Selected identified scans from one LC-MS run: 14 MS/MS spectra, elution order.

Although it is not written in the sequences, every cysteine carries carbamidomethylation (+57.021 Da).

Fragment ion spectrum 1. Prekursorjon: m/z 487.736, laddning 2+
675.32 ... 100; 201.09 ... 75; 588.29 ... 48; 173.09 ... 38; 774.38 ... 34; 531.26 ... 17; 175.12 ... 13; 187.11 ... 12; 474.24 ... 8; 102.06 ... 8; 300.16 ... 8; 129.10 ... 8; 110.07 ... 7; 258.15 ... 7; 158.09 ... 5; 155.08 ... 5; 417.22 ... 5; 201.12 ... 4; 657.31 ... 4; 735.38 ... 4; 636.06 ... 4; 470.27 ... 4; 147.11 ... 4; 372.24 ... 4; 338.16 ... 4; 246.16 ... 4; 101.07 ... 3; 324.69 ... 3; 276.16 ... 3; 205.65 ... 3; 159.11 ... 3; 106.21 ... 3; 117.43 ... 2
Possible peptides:
1. AEVSGGGGGGAR | very high
Elemental formula: C37H63N15O16
Peak annotations:
y1 +R: 175.12
y2 +A: 246.16
y5 +GGG: 417.22
y6 +G: 474.24
y7 +G: 531.26
y8 +G: 588.29
y9 +S: 675.32
y9++: 338.16
y10 +V: 774.38
b2 +AE: 201.09
b3 +V: 300.16
y1-NH3: 158.09
y9-H2O: 657.31
a2: 173.09
internal VS-CO: 159.11
internal VS: 187.11
Imm-E: 102.06

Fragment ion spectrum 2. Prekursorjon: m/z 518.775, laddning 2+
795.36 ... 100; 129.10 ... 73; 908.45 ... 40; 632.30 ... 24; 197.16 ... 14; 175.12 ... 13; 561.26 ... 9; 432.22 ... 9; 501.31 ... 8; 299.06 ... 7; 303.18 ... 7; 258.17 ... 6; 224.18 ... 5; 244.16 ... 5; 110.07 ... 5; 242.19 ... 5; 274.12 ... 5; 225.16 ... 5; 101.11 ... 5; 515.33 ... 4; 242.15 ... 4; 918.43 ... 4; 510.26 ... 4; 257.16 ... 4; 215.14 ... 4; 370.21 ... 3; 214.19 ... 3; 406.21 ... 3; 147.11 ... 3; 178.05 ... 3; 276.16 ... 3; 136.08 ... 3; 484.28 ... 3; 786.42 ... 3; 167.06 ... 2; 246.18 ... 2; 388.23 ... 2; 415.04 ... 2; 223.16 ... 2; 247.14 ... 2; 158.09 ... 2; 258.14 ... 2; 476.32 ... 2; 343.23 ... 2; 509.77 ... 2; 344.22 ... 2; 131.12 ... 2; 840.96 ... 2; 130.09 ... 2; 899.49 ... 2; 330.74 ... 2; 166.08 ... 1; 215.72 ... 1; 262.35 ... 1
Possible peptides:
1. KIYAEEGAR | very high
Elemental formula: C45H73N13O15
Peak annotations:
y1 +R: 175.12
y3 +GA: 303.18
y4 +E: 432.22
y5 +E: 561.26
y6 +A: 632.30
y7 +Y: 795.36
y8 +I: 908.45
b2 +KI: 242.19
y1-NH3: 158.09
b2-H2O: 224.18
b2-NH3: 225.16
b3-NH3: 388.23
a1: 101.11
a2: 214.19
prec-H2O++: 509.77
prec-NH3++: 510.26
Imm-Y: 136.08

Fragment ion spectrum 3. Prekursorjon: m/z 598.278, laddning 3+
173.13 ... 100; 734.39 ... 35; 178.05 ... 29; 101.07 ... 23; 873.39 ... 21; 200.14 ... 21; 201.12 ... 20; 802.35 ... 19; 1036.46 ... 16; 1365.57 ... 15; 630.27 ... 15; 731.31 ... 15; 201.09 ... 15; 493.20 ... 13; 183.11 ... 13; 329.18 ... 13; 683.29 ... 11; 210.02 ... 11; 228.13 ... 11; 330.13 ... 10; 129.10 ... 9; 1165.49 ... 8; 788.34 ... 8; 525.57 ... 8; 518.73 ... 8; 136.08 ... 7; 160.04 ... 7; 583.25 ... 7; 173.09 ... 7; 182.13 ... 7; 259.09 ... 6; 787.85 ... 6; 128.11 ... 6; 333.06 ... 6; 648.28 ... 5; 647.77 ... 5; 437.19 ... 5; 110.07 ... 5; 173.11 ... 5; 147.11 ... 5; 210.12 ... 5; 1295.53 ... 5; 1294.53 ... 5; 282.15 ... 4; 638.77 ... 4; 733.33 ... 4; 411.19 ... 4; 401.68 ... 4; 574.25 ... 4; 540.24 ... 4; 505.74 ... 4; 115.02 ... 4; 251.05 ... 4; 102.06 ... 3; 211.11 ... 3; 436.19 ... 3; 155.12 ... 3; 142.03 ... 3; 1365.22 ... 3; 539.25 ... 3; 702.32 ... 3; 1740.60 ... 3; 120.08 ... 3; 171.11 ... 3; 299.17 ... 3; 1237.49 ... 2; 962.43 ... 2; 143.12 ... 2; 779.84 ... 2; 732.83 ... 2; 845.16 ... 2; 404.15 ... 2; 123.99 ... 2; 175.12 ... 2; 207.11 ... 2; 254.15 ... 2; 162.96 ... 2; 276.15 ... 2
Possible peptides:
1. TVQVAEEYAATHGCEK | very high
Elemental formula: C75H117N21O28S
Peak annotations:
y1 +K: 147.11
y2 +E: 276.15
y3 +C: 436.19
y4 +G: 493.20
y5 +H: 630.27
y6 +T: 731.31
y7 +A: 802.35
y7++: 401.68
y8 +A: 873.39
y8++: 437.19
y9 +Y: 1036.46
y9++: 518.73
y10 +E: 1165.49
y10++: 583.25
y11 +E: 1294.53
y11++: 647.77
y12 +A: 1365.57
y12++: 683.29
y13++ +V: 732.83
b2 +TV: 201.12
b3 +Q: 329.18
y1-H2O: 129.10
y10-H2O++: 574.25
y11-H2O++: 638.77
y14-H2O++: 787.85
y14-NH3++: 788.34
b2-H2O: 183.11
a2: 173.13
internal VA-CO: 143.12
internal VA: 171.11
internal AT: 173.09
internal VQ-CO: 200.14
internal AE: 201.09
internal VQ: 228.13
internal EE: 259.09
internal QVA: 299.17
internal AEE: 330.13
Imm-Q: 101.07
Imm-E: 102.06
Imm-H: 110.07
Imm-Y: 136.08
y11++ isotope: 648.28
y11 isotope: 1295.53

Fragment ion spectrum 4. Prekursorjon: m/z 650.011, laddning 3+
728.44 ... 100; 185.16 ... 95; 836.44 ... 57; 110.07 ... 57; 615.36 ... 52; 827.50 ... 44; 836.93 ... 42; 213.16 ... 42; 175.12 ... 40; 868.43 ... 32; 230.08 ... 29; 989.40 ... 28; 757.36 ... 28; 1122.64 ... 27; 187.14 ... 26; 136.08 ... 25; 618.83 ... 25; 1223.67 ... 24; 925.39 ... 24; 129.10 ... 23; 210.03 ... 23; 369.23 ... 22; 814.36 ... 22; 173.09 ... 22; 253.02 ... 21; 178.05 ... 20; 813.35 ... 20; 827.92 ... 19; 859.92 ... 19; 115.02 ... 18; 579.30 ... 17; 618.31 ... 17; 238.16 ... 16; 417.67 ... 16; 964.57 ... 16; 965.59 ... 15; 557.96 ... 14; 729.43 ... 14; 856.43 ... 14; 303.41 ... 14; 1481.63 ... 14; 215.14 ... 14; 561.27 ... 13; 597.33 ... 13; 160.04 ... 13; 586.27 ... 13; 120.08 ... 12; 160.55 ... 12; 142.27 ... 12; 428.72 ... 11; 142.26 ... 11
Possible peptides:
1. LVM(+15.99)NNHTGTHVLNNVLR | very high
Elemental formula: C82H138N28O25S
Peak annotations:
y1 +R: 175.12
y5: 615.36
y6 +L: 728.44
y7 +V: 827.50
y8 +H: 964.57
y10 +GT: 1122.64
y11 +T: 1223.67
y15++: 868.43
b2 +LV: 213.16
b10++: 561.27
y15-NH3++: 859.92
a2: 185.16
Imm-H: 110.07

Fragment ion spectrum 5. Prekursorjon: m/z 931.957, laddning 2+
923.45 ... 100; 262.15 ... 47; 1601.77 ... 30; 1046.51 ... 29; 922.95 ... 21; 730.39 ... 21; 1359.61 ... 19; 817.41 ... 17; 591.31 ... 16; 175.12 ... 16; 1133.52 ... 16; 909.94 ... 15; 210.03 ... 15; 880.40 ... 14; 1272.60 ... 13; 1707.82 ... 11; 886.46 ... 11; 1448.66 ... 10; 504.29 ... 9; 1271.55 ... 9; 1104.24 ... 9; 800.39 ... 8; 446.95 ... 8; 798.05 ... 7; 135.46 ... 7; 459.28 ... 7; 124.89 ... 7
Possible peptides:
1. RYALPEGCVPETVESR | high
Elemental formula: C79H127N23O27S
Peak annotations:
y1 +R: 175.12
y2 +S: 262.15
y5 +TVE: 591.31
y7 +PE: 817.41
y10 +GCV: 1133.52
y12 +PE: 1359.61
b4: 504.29
b6 +PE: 730.39
b9 +GCV: 1046.51
b11 +PE: 1272.60
b14 +TVE: 1601.77
y7-NH3: 800.39
prec-H2O++: 922.95
prec-NH3++: 923.45

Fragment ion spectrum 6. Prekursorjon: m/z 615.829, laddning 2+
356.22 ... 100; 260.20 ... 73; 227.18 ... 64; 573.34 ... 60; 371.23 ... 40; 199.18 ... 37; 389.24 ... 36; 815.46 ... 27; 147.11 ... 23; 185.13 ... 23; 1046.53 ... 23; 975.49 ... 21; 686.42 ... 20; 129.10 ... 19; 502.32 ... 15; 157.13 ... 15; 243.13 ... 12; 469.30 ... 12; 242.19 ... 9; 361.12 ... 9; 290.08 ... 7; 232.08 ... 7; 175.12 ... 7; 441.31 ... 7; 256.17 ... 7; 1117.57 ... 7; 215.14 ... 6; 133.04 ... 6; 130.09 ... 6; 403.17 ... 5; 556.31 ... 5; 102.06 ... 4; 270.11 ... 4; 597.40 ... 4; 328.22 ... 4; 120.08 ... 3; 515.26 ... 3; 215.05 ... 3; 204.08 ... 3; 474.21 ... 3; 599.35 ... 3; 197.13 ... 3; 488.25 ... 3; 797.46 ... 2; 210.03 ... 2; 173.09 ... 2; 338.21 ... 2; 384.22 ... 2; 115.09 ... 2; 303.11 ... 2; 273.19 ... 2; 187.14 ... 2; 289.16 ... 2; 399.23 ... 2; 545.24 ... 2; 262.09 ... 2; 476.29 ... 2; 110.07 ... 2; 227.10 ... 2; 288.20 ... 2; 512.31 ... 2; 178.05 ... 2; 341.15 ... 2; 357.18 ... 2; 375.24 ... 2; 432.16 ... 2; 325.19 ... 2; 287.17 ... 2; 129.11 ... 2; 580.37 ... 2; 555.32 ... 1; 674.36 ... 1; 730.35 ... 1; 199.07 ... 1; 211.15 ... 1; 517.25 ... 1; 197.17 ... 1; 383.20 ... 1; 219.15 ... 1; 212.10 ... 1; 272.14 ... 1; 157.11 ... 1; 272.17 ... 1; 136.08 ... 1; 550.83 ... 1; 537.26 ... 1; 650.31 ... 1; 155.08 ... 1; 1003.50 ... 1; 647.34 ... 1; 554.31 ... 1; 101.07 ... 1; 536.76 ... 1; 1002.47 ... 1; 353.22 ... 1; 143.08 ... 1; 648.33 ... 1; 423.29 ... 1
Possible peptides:
1. LAACELPTSLR | very high
Elemental formula: C52H91N15O17S
Peak annotations:
y1 +R: 175.12
y2 +L: 288.20
y3 +S: 375.24
y4 +T: 476.29
y5 +P: 573.34
y5++: 287.17
y6 +L: 686.42
y7 +E: 815.46
y8 +C: 975.49
y8++: 488.25
y9 +A: 1046.53
y10 +A: 1117.57
b2 +LA: 185.13
b3 +A: 256.17
b5 +CE: 545.24
y1-H2O: 157.11
y5-H2O: 555.32
y5-NH3: 556.31
y7-H2O: 797.46
y7-H2O++: 399.23
y9-NH3++: 515.26
a2: 157.13
a5: 517.25
internal AAC: 303.11
internal ACE: 361.12
internal CEL: 403.17
internal AACE: 432.16
internal ACEL: 474.21
Imm-E: 102.06
Imm-R: 129.11
Imm-C(cam): 133.04

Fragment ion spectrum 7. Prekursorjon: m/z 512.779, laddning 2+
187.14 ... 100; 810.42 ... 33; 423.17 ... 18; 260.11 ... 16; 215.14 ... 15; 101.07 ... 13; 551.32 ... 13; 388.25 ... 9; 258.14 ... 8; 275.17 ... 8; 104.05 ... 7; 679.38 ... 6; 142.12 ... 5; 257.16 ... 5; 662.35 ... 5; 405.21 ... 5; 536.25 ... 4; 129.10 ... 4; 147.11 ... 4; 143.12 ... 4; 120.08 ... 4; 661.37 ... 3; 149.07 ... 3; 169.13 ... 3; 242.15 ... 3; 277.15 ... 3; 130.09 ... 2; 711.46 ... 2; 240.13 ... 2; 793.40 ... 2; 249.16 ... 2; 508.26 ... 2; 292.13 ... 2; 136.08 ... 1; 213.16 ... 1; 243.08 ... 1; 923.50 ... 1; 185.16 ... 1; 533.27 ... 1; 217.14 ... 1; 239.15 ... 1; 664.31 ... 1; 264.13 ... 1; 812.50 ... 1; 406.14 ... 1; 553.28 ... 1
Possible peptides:
1. TIMQYLQK | very high
Elemental formula: C46H77N11O13S
Peak annotations:
y1 +K: 147.11
y2 +Q: 275.17
y3 +L: 388.25
y4 +Y: 551.32
y5 +Q: 679.38
y6 +M: 810.42
y7 +I: 923.50
b2 +TI: 215.14
y1-H2O: 129.10
y1-NH3: 130.09
y2-H2O: 257.16
y2-NH3: 258.14
y5-NH3: 662.35
y6-NH3: 793.40
a2: 187.14
internal LQ: 242.15
internal YL-CO: 249.16
internal MQ: 260.11
internal QY-CO: 264.13
internal YL: 277.15
internal QY: 292.13
internal QYL: 405.21
internal MQY: 423.17
internal QYLQ: 533.27
internal IMQY: 536.25
Imm-Q: 101.07
Imm-M: 104.05
Imm-Y: 136.08

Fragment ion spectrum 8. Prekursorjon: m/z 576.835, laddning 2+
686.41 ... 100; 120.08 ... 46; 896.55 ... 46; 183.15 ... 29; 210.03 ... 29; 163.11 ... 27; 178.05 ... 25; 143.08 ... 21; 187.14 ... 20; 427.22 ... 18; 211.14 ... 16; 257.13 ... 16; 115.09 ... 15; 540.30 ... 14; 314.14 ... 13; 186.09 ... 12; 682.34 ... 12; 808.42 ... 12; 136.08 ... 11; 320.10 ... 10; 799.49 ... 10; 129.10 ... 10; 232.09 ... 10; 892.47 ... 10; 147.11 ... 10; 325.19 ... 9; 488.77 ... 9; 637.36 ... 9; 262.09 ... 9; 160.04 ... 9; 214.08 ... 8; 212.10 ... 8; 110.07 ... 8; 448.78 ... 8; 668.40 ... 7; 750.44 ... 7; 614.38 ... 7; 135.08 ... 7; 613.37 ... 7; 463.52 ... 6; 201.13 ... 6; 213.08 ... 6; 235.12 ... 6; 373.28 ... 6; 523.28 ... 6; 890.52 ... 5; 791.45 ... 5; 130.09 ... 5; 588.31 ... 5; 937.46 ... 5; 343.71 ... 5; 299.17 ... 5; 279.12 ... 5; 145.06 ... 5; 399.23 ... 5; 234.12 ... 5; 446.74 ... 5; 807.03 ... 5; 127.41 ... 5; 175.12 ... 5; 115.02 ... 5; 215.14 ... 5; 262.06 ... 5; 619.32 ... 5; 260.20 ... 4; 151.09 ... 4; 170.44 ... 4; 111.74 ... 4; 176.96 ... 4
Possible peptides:
1. AANPLPTDLLK | very high
Elemental formula: C52H89N13O16
Peak annotations:
y1 +K: 147.11
y2 +L: 260.20
y3 +L: 373.28
y6 +PTD: 686.41
y6++: 343.71
y7 +L: 799.49
y8 +P: 896.55
y8++: 448.78
b2 +AA: 143.08
b3 +N: 257.13
y1-H2O: 129.10
y1-NH3: 130.09
y6-H2O: 668.40
a2: 115.09
internal PTD: 314.14
internal NPL: 325.19
internal LPTD: 427.22
internal PTDLL: 540.30

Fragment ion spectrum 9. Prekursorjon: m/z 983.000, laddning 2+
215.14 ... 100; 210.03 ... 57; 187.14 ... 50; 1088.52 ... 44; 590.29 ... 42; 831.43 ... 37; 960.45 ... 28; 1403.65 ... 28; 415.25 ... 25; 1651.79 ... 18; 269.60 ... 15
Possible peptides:
1. TLVTFSDIQELQSNNQK | high
Elemental formula: C84H137N23O31
Peak annotations:
y5: 590.29
y7 +LQ: 831.43
y9 +QE: 1088.52
y12 +SDI: 1403.65
y14 +TF: 1651.79
b2 +TL: 215.14
b4 +VT: 415.25
a2: 187.14

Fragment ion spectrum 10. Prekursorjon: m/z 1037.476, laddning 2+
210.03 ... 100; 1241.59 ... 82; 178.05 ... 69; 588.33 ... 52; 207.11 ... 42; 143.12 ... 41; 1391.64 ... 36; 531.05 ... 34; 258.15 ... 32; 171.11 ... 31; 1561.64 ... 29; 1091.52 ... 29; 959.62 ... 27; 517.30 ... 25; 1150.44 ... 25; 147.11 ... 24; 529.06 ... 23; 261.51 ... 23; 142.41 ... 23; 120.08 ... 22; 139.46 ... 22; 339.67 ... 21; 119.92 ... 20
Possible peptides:
1. AVSFYDGDQDM(+15.99)QLAADLAK | high
Elemental formula: C89H136N22O33S
Peak annotations:
y1 +K: 147.11
y5: 517.30
y6 +A: 588.33
y10: 1091.52
y13 +GDQ: 1391.64
b2 +AV: 171.11
b3 +S: 258.15
a2: 143.12
Imm-F: 120.08

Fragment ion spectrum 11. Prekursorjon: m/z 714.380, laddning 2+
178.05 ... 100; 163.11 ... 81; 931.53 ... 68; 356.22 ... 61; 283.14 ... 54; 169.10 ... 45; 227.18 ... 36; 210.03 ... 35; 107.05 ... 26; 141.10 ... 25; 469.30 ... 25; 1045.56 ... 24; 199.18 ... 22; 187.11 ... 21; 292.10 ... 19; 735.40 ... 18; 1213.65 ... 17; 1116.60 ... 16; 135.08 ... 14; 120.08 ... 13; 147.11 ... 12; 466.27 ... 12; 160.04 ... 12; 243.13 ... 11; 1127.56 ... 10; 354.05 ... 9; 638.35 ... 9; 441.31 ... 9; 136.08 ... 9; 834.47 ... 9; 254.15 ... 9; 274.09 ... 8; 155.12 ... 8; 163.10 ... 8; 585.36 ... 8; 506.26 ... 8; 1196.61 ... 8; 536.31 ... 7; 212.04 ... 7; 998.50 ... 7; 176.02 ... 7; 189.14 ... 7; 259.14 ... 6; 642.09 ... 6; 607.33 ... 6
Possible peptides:
1. DVPANPVAQELFK | very high
Elemental formula: C65H102N16O20
Peak annotations:
y1 +K: 147.11
y4 +ELF: 536.31
y6 +AQ: 735.40
y7 +V: 834.47
y8 +P: 931.53
y8++: 466.27
y9 +N: 1045.56
y10 +A: 1116.60
y11 +P: 1213.65
y11++: 607.33
y11-NH3: 1196.61
a2: 187.11
internal PAN: 283.14
Imm-F: 120.08

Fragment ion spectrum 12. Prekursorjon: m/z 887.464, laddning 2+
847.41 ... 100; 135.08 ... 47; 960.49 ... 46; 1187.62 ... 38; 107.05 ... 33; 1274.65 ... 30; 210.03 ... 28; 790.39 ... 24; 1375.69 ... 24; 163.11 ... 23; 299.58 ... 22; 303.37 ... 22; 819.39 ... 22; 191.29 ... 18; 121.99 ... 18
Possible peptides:
1. LSPTTSNLLGLMAENGR | high
Elemental formula: C74H128N22O26S
Peak annotations:
y7: 790.39
y8 +G: 847.41
y9 +L: 960.49
y11 +NL: 1187.62
y12 +S: 1274.65
y13 +T: 1375.69

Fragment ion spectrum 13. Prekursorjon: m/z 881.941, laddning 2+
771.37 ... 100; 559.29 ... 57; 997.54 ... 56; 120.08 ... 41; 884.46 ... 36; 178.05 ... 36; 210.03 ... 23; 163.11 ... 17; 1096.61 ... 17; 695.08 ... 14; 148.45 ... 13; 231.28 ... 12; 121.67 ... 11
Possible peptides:
1. AFFGDEVLLPDGNVNR | high
Elemental formula: C79H119N21O25
Peak annotations:
y5: 559.29
y7 +PD: 771.37
y8 +L: 884.46
y9 +L: 997.54
y10 +V: 1096.61
Imm-F: 120.08

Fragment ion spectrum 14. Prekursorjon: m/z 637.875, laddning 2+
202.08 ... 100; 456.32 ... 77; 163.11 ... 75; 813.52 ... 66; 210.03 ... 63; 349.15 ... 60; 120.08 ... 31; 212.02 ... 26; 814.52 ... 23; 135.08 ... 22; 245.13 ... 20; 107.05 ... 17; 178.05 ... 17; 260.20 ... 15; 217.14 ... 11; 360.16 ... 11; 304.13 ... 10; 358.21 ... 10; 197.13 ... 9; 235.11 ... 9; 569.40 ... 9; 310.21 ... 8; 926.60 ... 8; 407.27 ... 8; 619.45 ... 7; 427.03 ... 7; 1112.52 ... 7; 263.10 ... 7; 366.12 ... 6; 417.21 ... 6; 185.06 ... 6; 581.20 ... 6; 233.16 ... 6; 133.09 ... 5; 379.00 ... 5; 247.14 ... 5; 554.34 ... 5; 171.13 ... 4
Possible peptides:
1. SNFLPFIPVLK | high
Elemental formula: C64H99N13O14
Peak annotations:
y2 +LK: 260.20
y4 +PV: 456.32
y5 +I: 569.40
y7 +PF: 813.52
y7++: 407.27
y8 +L: 926.60
b2 +SN: 202.08
b3 +F: 349.15
b2-NH3: 185.06
internal PV: 197.13
internal PF: 245.13
internal IPV: 310.21
internal FLP: 358.21
Imm-F: 120.08

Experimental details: Proteins were cut into peptides with trypsin. Instrument: Q Exactive, HCD.